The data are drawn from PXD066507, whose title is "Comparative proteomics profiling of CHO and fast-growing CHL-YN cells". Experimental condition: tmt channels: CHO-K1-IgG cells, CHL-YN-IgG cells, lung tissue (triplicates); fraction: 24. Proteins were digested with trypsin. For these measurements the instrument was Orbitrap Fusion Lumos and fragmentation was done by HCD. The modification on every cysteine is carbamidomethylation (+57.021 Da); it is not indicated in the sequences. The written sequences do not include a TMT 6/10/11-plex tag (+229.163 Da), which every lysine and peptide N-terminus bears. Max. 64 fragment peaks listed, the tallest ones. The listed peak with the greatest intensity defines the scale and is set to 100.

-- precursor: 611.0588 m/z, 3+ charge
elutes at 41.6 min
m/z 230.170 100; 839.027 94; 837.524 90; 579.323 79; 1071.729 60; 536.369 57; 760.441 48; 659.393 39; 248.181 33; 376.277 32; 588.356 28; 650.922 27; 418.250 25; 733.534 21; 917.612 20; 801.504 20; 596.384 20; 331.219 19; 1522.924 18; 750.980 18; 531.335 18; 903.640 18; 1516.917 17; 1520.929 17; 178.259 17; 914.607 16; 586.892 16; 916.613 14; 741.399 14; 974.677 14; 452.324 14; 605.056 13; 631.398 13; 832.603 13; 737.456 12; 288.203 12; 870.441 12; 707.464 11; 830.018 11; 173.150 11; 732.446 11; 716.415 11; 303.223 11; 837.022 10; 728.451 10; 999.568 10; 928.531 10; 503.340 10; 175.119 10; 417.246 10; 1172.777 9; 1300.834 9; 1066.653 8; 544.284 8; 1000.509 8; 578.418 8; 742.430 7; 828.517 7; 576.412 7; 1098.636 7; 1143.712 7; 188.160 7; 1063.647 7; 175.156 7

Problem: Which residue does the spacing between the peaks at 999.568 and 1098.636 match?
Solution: Gap 99.068: valine (V), residue mass 99.068.

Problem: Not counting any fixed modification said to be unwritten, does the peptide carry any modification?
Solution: No.

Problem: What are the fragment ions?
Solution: 376.277: y1 +K | 733.534: y2 +K | 832.603: y3 +V | 903.640: y4 +A | 452.324: y4++ | 974.677: y5 +A | 1071.729: y6 +P | 536.369: y6++ | 1172.777: y7 +T | 586.892: y7++ | 1300.834: y9 +GA | 650.922: y9++ | 707.464: y10++ +L | 750.980: y11++ +S | 331.219: b1 +T | 418.250: b2 +S | 531.335: b3 +L | 588.356: b4 +G | 659.393: b5 +A | 760.441: b6 +T | 928.531: b8 +PA | 999.568: b9 +A | 1098.636: b10 +V | 728.451: b11++ +K | 742.430: b6-H2O | 303.223: a1 | 503.340: a3 | 631.398: a5 | 732.446: a6 | 605.056: parent-H2O+++ | 230.170: whole tag

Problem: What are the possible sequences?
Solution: TSLGATPAAVKK
Estimated confidence: high, 99%

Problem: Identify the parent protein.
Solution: Macrophage-capping protein (Capg, A0A8C2LBR7), residues 128 to 139 (other genes whose proteins hold it: 1).

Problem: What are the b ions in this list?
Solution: b1, b2, b3, b4, b5, b6, b8, b9, b10 and b11.

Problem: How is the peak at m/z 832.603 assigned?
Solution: The annotation at m/z 832.603 is y3, which stands for the last 3 residues (VKK), charge 1+.

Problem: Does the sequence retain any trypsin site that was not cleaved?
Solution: 1, C-terminal to K11.